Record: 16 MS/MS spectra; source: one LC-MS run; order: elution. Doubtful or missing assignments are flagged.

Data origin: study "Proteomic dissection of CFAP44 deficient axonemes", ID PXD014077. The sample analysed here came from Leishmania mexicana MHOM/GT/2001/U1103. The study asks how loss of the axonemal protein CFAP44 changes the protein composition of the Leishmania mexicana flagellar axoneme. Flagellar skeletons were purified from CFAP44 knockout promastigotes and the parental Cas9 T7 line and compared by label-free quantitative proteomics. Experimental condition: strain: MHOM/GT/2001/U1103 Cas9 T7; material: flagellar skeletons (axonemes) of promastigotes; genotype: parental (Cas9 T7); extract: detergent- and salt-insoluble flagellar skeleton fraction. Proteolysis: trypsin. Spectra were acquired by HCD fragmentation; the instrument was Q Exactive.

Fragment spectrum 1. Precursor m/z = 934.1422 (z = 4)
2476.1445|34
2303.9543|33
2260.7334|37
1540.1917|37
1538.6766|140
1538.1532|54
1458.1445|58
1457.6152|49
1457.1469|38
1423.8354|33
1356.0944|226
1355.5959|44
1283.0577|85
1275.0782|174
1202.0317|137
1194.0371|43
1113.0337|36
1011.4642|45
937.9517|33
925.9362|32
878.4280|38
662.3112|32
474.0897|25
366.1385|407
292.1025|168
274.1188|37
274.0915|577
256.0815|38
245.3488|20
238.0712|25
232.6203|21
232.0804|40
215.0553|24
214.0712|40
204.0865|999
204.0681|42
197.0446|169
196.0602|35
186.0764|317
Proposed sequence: unassigned

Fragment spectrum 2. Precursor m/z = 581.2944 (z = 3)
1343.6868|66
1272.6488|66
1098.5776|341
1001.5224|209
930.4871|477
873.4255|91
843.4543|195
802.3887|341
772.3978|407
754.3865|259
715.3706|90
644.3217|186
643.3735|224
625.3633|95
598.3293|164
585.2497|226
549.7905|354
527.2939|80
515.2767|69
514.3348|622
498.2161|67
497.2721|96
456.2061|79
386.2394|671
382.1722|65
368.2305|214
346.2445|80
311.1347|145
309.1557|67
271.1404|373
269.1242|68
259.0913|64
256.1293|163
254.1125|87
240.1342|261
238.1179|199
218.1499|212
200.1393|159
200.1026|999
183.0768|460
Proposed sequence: no reliable match

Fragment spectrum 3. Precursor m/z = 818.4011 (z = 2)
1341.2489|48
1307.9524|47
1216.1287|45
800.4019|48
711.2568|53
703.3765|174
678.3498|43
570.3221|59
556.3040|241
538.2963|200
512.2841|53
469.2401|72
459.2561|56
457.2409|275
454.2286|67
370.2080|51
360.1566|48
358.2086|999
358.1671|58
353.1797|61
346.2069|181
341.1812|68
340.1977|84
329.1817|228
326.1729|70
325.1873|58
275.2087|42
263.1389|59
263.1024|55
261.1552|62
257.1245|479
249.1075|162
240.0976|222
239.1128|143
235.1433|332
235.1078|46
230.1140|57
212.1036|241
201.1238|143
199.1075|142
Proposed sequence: unassigned

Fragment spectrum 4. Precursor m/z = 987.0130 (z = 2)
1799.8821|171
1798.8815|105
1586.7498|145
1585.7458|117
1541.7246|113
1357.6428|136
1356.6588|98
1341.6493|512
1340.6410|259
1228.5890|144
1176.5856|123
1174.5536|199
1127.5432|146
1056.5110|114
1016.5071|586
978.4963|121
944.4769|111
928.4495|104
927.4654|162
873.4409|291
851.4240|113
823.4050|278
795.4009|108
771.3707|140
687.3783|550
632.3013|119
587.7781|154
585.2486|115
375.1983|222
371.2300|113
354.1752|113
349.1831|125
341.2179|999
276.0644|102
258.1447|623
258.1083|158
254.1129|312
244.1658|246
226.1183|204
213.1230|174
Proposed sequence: SAVLTQQTAEGVRQEAER (prob. 90%)
Molecular formula: C80H137N27O31 | Calculated mass: 1971.9974 Da | Matched intensity: 32% | Protein: Short-chain dehydrogenase (LMXM_34_2150, E9B694) | Order taken from the database: S1-V3, T5-E10, G11-R13, Q14-E15, A16-E17
Fragment assignments:
258.1447 b3
375.1983 y3
1799.8821 b17 M+1
927.4654 y8-NH3
258.1083 int AEG
1127.5432 y10-NH3
1586.7498 y14-NH3 M+1
1228.5890 y11-NH3
771.3707 y6-NH3
978.4963 prec-NH3 2+
632.3013 y5
1585.7458 y14-NH3
1056.5110 y9-NH3
371.2300 b4
944.4769 y8
1798.8815 b17
1356.6588 y12-NH3

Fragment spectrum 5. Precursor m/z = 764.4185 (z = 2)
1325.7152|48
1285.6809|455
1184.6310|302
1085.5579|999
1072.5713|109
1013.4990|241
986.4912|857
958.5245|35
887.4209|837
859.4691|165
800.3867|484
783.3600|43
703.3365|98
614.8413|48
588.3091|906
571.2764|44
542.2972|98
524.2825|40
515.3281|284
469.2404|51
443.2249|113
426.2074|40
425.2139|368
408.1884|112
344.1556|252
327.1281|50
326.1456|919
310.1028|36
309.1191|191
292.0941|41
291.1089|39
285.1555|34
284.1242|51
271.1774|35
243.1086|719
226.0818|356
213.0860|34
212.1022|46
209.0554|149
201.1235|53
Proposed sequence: LADRNVASADQVLR (prob. 90%)
Molecular formula: C63H110N22O22 | Calculated mass: 1526.8165 Da | Matched intensity: 10% | Protein: EF-hand domain-containing protein (LMXM_09_0100, E9AML1) | Order taken from the database: L1-D3, A7-D10, V12-R14
Fragment assignments:
515.3281 y4
1013.4990 b10
859.4691 y8
1072.5713 y10
614.8413 y11 2+
571.2764 b11 2+
271.1774 y2-NH3
958.5245 y9

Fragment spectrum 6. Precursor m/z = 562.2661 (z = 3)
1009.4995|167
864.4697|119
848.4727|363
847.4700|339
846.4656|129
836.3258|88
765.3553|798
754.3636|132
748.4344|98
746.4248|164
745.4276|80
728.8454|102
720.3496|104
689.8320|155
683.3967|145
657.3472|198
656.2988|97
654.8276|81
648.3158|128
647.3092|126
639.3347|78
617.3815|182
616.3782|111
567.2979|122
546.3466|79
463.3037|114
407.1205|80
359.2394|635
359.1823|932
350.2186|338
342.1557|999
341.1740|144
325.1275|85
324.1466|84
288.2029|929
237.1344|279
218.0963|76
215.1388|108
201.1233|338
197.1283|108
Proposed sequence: NMMESEDRFEIRK (prob. 60%) or DLYC(+57.02)SDTAVTVERR (prob. 10%) or another sequence or form (prob. 30%)
Fragment assignments under the best match:
720.3496 y11 2+
654.8276 y10 2+
218.0963 a2

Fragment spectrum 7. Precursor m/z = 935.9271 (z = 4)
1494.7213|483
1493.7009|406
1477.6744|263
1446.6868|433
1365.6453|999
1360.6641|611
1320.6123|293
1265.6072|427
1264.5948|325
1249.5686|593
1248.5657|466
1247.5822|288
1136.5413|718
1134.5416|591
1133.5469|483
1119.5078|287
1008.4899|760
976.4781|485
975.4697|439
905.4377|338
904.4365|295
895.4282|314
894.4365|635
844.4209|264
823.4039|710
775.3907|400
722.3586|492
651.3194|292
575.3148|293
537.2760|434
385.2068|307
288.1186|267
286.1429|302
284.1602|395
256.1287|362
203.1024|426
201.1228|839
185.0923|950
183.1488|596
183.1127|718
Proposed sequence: unassigned

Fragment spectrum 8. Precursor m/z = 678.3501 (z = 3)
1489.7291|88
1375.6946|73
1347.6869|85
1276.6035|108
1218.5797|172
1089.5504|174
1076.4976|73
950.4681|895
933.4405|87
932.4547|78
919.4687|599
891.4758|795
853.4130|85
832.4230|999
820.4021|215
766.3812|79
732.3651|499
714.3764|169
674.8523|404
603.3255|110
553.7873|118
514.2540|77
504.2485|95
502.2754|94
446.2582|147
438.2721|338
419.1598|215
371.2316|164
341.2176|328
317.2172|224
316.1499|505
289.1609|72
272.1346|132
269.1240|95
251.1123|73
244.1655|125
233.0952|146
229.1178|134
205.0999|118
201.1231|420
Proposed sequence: LTALESELSSALC(+57.02)ANVAQR (prob. 40%) or another sequence or form (prob. 60%)
Fragment assignments:
1089.5504 y10
1347.6869 a13
1375.6946 b13

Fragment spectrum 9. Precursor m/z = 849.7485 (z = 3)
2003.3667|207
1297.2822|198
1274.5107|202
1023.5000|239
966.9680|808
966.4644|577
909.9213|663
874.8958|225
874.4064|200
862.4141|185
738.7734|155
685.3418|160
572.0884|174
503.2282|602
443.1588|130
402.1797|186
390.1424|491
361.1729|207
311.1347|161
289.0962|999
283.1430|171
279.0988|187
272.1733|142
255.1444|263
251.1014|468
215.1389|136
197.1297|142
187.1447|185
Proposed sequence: ITC(+57.02)QIIAAEQRETSC(+57.02)GGAEVTPR (prob. 90%)
Molecular formula: C103H175N33O38S2 | Calculated mass: 2546.2217 Da | Matched intensity: 52% | Protein: Uncharacterized protein (LMXM_33_0560, E9B4M5) | Order taken from the database: I1-T2, C3-Q4, I6-A7, A8-G16, G17-T21, P22-R23
Fragment assignments:
966.9680 y18 2+ M+1
909.9213 b16 2+
503.2282 b4
966.4644 y18 2+
390.1424 int TC(+57.02)Q
255.1444 y2-NH3
874.4064 y16 2+
402.1797 int C(+57.02)QI
187.1447 a2
272.1733 y2
197.1297 b2-H2O
215.1389 b2

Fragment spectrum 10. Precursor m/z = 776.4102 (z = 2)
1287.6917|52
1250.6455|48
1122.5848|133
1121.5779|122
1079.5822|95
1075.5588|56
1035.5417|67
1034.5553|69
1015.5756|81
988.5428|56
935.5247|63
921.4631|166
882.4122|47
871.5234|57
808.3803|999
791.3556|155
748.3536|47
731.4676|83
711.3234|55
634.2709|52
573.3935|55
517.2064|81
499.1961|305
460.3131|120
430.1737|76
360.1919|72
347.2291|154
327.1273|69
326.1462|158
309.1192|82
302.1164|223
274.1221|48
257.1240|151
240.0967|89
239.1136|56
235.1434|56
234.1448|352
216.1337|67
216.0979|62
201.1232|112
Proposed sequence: LTYVSPAASTVVESK (prob. 60%) or another sequence or form (prob. 40%)
Fragment assignments:
234.1448 y2
360.1919 b3-H2O
216.1337 y2-H2O
988.5428 y10
1075.5588 y11

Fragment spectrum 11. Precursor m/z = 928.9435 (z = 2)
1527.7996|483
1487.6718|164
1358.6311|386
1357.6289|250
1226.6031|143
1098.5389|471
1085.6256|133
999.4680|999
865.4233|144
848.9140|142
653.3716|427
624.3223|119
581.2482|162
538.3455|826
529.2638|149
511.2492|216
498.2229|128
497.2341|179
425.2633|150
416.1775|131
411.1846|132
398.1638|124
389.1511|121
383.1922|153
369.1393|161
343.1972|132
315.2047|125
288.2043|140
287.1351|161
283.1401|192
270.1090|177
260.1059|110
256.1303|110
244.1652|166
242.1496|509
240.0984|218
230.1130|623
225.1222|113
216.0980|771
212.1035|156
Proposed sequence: no reliable match

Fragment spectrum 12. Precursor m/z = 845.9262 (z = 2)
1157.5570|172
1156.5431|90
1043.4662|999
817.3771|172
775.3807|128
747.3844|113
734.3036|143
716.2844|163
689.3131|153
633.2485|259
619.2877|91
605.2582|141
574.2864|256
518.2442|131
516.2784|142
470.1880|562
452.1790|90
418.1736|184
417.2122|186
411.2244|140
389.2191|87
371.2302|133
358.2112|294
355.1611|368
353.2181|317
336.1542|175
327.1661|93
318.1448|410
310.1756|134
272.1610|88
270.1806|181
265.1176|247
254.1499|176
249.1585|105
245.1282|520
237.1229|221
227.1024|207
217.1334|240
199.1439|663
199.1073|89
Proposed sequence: no peptide assigned

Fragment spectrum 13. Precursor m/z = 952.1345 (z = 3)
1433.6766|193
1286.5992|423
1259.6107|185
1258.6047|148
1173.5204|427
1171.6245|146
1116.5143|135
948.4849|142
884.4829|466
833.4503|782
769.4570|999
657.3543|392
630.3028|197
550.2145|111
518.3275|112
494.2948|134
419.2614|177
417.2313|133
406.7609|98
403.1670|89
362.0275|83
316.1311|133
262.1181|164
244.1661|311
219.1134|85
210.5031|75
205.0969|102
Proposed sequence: no peptide assigned

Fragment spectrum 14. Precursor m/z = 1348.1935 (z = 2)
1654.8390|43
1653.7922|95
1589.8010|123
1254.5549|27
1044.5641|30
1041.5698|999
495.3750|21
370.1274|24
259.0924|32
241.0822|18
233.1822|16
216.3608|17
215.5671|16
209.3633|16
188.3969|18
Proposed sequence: not identified

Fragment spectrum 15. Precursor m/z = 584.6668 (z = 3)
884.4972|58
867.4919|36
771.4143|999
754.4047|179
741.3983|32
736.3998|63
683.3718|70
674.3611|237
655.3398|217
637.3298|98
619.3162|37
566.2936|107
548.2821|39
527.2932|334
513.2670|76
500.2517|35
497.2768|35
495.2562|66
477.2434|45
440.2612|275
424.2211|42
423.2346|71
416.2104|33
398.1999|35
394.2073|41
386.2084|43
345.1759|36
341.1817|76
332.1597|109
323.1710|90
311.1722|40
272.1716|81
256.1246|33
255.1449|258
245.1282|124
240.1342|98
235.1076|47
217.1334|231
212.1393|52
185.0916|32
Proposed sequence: APAATTAAVLLPFSPAPR at M+1 (prob. 90%)
Molecular formula: C81H131N21O22 | Calculated mass: 1749.9778 Da | Matched intensity: 89% | Order taken from the database: A1-A3, P15-A16, P17-R18
Fragment assignments:
771.4143 y7
527.2932 y5
440.2612 y4
255.1449 y2-NH3
674.3611 y6
217.1334 int PF-CO
655.3398 b8
754.4047 b9
245.1282 int PF
332.1597 int PFS
566.2936 b7-H2O
240.1342 b3
637.3298 b8-H2O
272.1716 y2
341.1817 int PAAT
513.2670 b6
423.2346 y4-NH3
495.2562 b6-H2O
736.3998 b9-H2O
884.4972 y8
212.1393 a3
235.1076 int FS
386.2084 y7 2+
394.2073 b5-H2O
311.1722 b4
867.4919 b10
345.1759 int AATT
500.2517 int PFSPA
185.0916 int SP

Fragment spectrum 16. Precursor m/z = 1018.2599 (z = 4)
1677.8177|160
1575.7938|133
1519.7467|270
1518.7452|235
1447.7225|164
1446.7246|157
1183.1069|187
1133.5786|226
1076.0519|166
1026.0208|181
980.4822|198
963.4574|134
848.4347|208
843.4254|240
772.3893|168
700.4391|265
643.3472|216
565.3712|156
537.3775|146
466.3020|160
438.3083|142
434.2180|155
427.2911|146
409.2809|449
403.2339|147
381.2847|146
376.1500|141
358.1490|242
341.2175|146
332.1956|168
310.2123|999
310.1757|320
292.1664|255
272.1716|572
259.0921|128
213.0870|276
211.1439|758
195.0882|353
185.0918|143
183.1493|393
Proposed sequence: unknown